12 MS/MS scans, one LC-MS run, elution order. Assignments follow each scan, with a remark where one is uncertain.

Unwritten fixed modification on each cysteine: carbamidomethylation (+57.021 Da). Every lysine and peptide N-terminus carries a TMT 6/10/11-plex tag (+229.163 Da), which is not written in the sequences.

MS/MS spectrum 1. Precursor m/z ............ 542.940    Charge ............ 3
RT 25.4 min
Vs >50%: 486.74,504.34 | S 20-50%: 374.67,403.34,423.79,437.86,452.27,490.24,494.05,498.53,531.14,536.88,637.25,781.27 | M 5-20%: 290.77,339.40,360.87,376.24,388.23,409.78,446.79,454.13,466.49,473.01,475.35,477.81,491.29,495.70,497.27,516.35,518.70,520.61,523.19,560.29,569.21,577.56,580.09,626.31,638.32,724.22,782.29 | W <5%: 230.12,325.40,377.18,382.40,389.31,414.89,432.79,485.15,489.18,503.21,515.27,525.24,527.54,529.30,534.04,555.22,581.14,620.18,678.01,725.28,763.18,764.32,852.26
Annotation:
y1 +K: 376.24
y2 +N: 490.24
y3 +F: 637.25
y4 +S: 724.22
y5 +G: 781.27
y6 +A: 852.26
y7^2 +P: 475.35
b2 +S[+79.9663]H: 534.04
b5^2 +SGP: 388.23
b6^2 +A: 423.79
b7^2 +G: 452.27
b8^2 +S: 495.70
b9^2 +F: 569.21
b10^2 +N: 626.31
b3-H3PO4: 523.19
b4-H3PO4: 580.09
b4-H3PO4^2: 290.77
b6-H3PO4^2: 374.67
b7-H3PO4^2: 403.34
b8-H3PO4^2: 446.79
b8-H2O^2: 486.74
b9-H2O^2: 560.29
b10-H3PO4^2: 577.56
prec-H2O^3: 536.88
y1 isotope: 377.18
y2 isotope: 491.29
b4-H3PO4 isotope: 581.14
y3 isotope: 638.32
y4 isotope: 725.28
y5 isotope: 782.29
Best candidate: S[+79.9663]HSGPAGSFNK
Confidence: 0.55
Other possibilities: SHS[+79.9663]GPAGSFNK (prob. 0.40)

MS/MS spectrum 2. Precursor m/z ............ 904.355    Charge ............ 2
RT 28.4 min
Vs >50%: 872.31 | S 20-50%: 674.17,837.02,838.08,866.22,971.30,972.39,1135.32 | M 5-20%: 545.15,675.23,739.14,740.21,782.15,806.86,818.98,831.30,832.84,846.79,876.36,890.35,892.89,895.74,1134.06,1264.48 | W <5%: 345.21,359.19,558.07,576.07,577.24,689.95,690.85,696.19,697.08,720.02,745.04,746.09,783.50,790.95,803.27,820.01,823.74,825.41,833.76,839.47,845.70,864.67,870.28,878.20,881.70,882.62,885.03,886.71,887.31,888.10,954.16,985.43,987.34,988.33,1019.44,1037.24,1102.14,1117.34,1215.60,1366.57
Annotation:
y6: 837.02
y8 +TV: 1037.24
y9 +P: 1134.06
b1 +E: 359.19
b3 +GE: 545.15
b4 +E: 674.17
b6 +PT: 872.31
b7 +V: 971.30
y5-H2O: 576.07
y6-H2O: 818.98
b4 isotope: 675.23
y6-H2O isotope: 820.01
Best candidate: EGEEPTVY[+79.9663]SDDEE
Confidence: 0.60
Other possibilities: EGEEPTVYS[+79.9663]DDEE (prob. 0.40)

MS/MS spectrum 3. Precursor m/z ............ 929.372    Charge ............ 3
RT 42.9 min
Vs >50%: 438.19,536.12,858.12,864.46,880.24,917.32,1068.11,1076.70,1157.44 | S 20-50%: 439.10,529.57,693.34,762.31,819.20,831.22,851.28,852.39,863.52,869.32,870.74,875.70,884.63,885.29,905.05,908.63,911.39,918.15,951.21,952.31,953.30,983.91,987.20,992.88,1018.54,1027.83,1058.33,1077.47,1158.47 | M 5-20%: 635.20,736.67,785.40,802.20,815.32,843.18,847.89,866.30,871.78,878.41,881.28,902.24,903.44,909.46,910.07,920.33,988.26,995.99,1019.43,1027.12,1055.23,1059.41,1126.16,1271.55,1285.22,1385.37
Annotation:
y4: 536.12
y5 +V: 635.20
y7 +ES: 851.28
y8 +T: 952.31
y13^2: 815.32
y14^2 +V: 864.46
b5: 762.31
b6 +G: 819.20
b8 +PA: 987.20
b9 +A: 1058.33
b10 +V: 1157.44
b11 +N: 1271.55
b12 +N: 1385.37
b12^2: 693.34
b19^2: 1126.16
y4-H3PO4: 438.19
b17-H3PO4^2 or y17^2: 983.91
b18^2 or b19-H3PO4^2: 1076.70
b8 isotope: 988.26
b9 isotope: 1059.41
b10 isotope: 1158.47
Best candidate: VGECSGPAAVNNS[+79.9663]S[+79.9663]DTESVPS[+79.9663]PR
Confidence: 0.35
Other possibilities: VGECSGPAAVNNSS[+79.9663]DTES[+79.9663]VPS[+79.9663]PR (prob. 0.25); VGECSGPAAVNNSSDT[+79.9663]ES[+79.9663]VPS[+79.9663]PR (prob. 0.15); VGECSGPAAVNNSS[+79.9663]DT[+79.9663]ESVPS[+79.9663]PR (prob. 0.10)

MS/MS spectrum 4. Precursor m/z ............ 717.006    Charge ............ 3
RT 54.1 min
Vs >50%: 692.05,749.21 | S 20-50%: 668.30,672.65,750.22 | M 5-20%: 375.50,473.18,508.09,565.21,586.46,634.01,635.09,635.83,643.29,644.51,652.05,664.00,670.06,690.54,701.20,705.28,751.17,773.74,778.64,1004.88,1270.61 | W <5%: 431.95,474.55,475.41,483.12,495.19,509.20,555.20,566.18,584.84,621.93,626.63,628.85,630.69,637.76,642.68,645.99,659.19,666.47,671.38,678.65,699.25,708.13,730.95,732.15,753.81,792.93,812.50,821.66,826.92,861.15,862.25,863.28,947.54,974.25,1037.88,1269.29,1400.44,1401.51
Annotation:
y5: 508.09
y6 +G: 565.21
y8 +PS: 749.21
y8^2: 375.50
y9 +L: 862.25
b4: 659.19
b10^2: 644.51
b11 +L: 1400.44
b11^2: 701.20
b13^2 +PS: 792.93
y7-H2O: 634.01
y10-H2O^2: 473.18
b11-H2O^2: 692.05
b10-H2O^2 or y7-NH3: 635.09
y7 or b11-H3PO4^2: 652.05
y6 isotope: 566.18
y9 isotope: 863.28
Best candidate: TLSQSS[+79.9663]ESGTLPSGPPGHT
Confidence: 0.25
Other possibilities: TLSQS[+79.9663]SESGTLPSGPPGHT (prob. 0.20); TLSQSSES[+79.9663]GTLPSGPPGHT (prob. 0.20)

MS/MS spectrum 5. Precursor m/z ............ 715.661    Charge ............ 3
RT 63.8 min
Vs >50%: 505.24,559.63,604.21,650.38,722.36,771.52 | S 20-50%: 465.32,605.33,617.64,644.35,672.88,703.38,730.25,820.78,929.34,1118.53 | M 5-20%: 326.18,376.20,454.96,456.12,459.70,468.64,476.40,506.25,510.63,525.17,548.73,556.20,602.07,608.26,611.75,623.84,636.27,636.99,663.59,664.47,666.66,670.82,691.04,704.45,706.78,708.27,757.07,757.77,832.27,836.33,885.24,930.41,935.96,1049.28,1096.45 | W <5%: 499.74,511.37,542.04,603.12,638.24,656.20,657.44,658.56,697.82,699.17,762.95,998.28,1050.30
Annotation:
y1 +K: 376.20
y2 +E: 505.24
y3 +V: 604.21
y4 +V: 703.38
y5 +E: 832.27
y6 +P: 929.34
y6^2: 465.32
y7 +S[+79.9663]: 1096.45
y7^2: 548.73
b5^2: 468.64
b6 +L: 1049.28
b6^2: 525.17
b10^2: 771.52
b11^2 +V: 820.78
b12^2 +E: 885.24
y7-H3PO4^2: 499.74
y8-H3PO4^2: 556.20
b6-H3PO4^2: 476.40
b7-H3PO4^2: 559.63
b8-H3PO4^2: 608.26
b9-H3PO4^2: 672.88
b12-H3PO4^2: 836.33
y2 isotope: 506.25
y6 isotope: 930.41
b6 isotope: 1050.30
Best candidate: RSS[+79.9663]S[+79.9663]ELS[+79.9663]PEVVEK
Confidence: 0.40
Other possibilities: RS[+79.9663]S[+79.9663]SELS[+79.9663]PEVVEK (prob. 0.35); RS[+79.9663]SS[+79.9663]ELS[+79.9663]PEVVEK (prob. 0.20)

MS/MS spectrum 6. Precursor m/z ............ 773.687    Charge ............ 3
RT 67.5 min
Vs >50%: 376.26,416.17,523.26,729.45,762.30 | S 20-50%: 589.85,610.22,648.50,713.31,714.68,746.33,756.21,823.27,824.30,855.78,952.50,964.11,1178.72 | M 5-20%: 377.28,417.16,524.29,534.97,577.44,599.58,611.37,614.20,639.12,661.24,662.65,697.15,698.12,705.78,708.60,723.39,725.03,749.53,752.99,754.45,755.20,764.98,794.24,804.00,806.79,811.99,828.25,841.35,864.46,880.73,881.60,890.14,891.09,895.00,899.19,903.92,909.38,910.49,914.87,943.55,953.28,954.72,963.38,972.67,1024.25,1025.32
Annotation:
y1 +K: 376.26
y2 +M[+15.9949]: 523.26
y5 +SFA: 828.25
y6 +D: 943.55
y10^2: 648.50
b5: 824.30
b12^2: 746.33
b16^2: 972.67
y4-H2O: 723.39
y1 isotope: 377.28
y2 isotope: 524.29
Best candidate: SFCLSEAGAGS[+79.9663]DSFAM[+15.9949]K
Confidence: 0.55
Other possibilities: none

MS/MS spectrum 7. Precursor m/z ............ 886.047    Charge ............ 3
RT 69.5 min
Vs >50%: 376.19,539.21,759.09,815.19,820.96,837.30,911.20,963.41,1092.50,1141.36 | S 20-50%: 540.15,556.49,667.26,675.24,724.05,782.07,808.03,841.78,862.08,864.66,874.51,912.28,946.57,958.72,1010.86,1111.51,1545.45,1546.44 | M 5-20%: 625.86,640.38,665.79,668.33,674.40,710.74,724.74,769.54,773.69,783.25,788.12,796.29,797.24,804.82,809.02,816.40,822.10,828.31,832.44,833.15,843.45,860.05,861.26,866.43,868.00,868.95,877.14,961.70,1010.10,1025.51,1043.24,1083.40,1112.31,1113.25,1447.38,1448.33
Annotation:
y1 +K: 376.19
y2 +Y: 539.21
y3 +Q: 667.26
y4 +E: 796.29
y5 +D: 911.20
y7 +SL: 1111.51
b12: 1545.45
b12^2: 773.69
b18^2: 1141.36
b7-H3PO4: 828.31
b12-H3PO4: 1447.38
b16-H3PO4^2: 946.57
b17-H3PO4^2: 1010.86
b11^2 or b12-H3PO4^2: 724.05
y3 isotope: 668.33
b12-H3PO4 isotope: 1448.33
Best candidate: TGS[+79.9663]NISGAS[+79.9663]S[+79.9663]DVSLDEQYK
Confidence: 0.35
Other possibilities: TGSNIS[+79.9663]GAS[+79.9663]S[+79.9663]DVSLDEQYK (prob. 0.15); TGS[+79.9663]NIS[+79.9663]GAS[+79.9663]SDVSLDEQYK (prob. 0.10); TGS[+79.9663]NIS[+79.9663]GASS[+79.9663]DVSLDEQYK (prob. 0.10)

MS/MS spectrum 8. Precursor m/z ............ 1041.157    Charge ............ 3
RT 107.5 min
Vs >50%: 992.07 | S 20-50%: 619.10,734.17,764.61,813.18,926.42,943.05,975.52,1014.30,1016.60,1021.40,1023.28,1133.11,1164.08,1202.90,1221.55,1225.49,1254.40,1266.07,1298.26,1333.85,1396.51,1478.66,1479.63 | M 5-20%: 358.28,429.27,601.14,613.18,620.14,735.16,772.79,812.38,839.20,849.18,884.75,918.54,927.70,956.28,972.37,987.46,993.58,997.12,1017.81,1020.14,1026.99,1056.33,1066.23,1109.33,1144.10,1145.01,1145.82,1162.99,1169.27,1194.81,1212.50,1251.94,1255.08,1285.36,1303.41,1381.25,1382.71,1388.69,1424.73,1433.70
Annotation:
y5: 619.10
y6 +D: 734.17
y7 +D: 849.18
y21^2: 1254.40
y22^2 +P: 1303.41
b2 +QA: 429.27
b4 +SP: 613.18
b7 +LIS: 926.42
b12: 1478.66
b20^2: 1251.94
y5-H2O: 601.14
y9-NH3: 1169.27
y13-H3PO4^2: 772.79
b19-H3PO4^2: 1145.01
b20-H3PO4^2: 1202.90
b24-H3PO4^2: 1424.73
y13-H2O^2 or y13-NH3^2: 813.18
y5 isotope: 620.14
y6 isotope: 735.16
b12 isotope: 1479.63
Best candidate: QASPLISPLLNDQACPRT[+79.9663]DDEEEGR selected as M+1
Confidence: 0.80
Other possibilities: QASPLIS[+79.9663]PLLNDQACPRTDDEEEGR selected as M+1 (prob. 0.10); QASPLISPLLN[+0.9840]DQACPRT[+79.9663]DDEEEGR (prob. 0.05)

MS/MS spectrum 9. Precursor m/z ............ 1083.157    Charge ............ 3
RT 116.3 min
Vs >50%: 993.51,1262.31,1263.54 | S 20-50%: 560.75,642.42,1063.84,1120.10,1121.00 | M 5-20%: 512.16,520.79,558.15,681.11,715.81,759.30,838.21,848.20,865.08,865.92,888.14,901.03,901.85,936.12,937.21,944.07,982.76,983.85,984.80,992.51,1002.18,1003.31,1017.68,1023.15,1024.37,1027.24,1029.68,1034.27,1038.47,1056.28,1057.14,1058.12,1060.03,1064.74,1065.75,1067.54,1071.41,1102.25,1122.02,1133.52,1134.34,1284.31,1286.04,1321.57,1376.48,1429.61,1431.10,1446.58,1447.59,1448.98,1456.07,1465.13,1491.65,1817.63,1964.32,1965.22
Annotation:
y6: 558.15
y9 +PNS[+79.9663]: 936.12
y10 +S: 1023.15
y11 +P: 1120.10
y11^2: 560.75
y12^2 +Y: 642.42
y13^2 +F: 715.81
y17^2: 901.03
y19^2 +PS: 992.51
b5: 759.30
b6 +E: 888.14
b7 +N: 1002.18
b8 +M: 1133.52
b9 +E: 1262.31
b11 +PS: 1446.58
b17^2: 1063.84
b25^2: 1465.13
y9-H3PO4: 838.21
y11-H2O: 1102.25
y19-H2O^2: 983.85
y18^2 or y19-H3PO4^2: 944.07
y9 isotope: 937.21
b7 isotope: 1003.31
b8 isotope: 1134.34
Best candidate: TISIDENMEPSPTGDFYPSPNS[+79.9663]PAAGSR selected as M+1
Confidence: 0.85
Other possibilities: none
Molecular formula: C133[13C]4H210N34[15N]O52PS
Explained intensity: 40%
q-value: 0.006

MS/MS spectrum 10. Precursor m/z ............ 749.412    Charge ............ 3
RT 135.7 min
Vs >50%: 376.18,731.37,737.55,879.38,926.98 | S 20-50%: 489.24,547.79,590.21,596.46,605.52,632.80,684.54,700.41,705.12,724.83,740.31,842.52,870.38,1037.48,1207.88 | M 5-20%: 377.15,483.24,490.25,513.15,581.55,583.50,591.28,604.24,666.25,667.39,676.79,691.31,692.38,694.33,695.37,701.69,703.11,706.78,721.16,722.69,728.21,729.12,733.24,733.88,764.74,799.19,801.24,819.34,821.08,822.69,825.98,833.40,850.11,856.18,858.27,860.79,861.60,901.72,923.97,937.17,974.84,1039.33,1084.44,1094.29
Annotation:
y1 +K: 376.18
y2 +L: 489.24
y3 +T: 590.21
y5 +TQ: 819.34
y7 +GY: 1039.33
y9^2 +GL: 605.52
b7: 1037.48
b8 +G: 1094.29
b8^2: 547.79
b9^2 +L: 604.24
b10^2 +G: 632.80
b12^2 +YT: 764.74
b14^2 +QT: 879.38
b14-H2O^2: 870.38
b15-H2O^2: 926.98
y1 isotope: 377.15
y2 isotope: 490.25
y3 isotope: 591.28
Best candidate: VNNS[+79.9663]SLIGLGYTQTLK
Confidence: 0.50
Other possibilities: VNNSS[+79.9663]LIGLGYTQTLK (prob. 0.45)

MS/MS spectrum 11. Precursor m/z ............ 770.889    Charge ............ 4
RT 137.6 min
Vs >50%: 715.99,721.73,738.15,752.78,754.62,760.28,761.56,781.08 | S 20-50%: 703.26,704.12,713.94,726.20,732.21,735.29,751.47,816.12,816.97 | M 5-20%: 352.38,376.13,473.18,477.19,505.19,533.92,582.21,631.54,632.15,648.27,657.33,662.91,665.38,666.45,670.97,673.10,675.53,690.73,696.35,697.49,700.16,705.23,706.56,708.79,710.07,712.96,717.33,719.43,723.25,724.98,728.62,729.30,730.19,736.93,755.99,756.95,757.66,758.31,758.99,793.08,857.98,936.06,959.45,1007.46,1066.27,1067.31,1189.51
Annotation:
y1 +K: 376.13
y2 +T: 477.19
y4 +PE: 703.26
y4^2: 352.38
y11^2: 781.08
y16^2: 1007.46
b8: 1066.27
b12^2: 724.98
b13^2 +A: 760.28
b12-H2O^2: 715.99
b13-H2O^2: 751.47
b4-H2O or b9^2: 582.21
y10^2 or y11-H3PO4^2: 732.21
Best candidate: GSEPATYMPVSVAPPT[+79.9663]PAWQPETK selected as M+1
Confidence: 0.90
Other possibilities: none
Molecular formula: C131[13C]8H214N29[15N]2O43PS
Explained intensity: 29%
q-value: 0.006

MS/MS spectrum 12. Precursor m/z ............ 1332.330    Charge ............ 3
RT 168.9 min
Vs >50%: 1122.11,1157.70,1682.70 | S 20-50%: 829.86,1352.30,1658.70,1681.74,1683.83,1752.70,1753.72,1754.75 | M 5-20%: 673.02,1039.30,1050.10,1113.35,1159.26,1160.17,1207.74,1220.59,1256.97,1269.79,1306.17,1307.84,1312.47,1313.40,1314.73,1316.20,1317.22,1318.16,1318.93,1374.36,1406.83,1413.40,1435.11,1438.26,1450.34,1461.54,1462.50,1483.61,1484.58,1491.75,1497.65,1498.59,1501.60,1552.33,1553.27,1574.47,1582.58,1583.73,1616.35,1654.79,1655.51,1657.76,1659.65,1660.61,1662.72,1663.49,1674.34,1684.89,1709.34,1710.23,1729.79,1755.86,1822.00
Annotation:
y11: 1220.59
y13 +GP: 1374.36
y14 +S: 1461.54
y16 +PV: 1657.76
y34^2: 1658.70
b13: 1483.61
b14 +V: 1582.58
b15 +V: 1681.74
b16 +A: 1752.70
b19^2 +PEV: 1039.30
b14-H3PO4: 1484.58
b15-H3PO4: 1583.73
b16-H3PO4: 1654.79
b34-H3PO4^2: 1674.34
y14 isotope: 1462.50
b16 isotope: 1753.72
Best candidate: LAS[+79.9663]PSGSTSSGLEVVAPEVTSAPVSGPGILDDSATICR selected as M+1
Confidence: 0.45
Other possibilities: LASPSGS[+79.9663]TSSGLEVVAPEVTSAPVSGPGILDDSATICR selected as M+1 (prob. 0.15); LASPS[+79.9663]GSTSSGLEVVAPEVTSAPVSGPGILDDSATICR selected as M+1 (prob. 0.15); LASPSGSTS[+79.9663]SGLEVVAPEVTSAPVSGPGILDDSATICR selected as M+1 (prob. 0.05)

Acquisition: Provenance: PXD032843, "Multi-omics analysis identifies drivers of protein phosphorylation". Organism of origin: Mus musculus. Cleavage enzyme: trypsin. Fragment ions were generated by CID. Fragment tolerance: 0.5 m/z.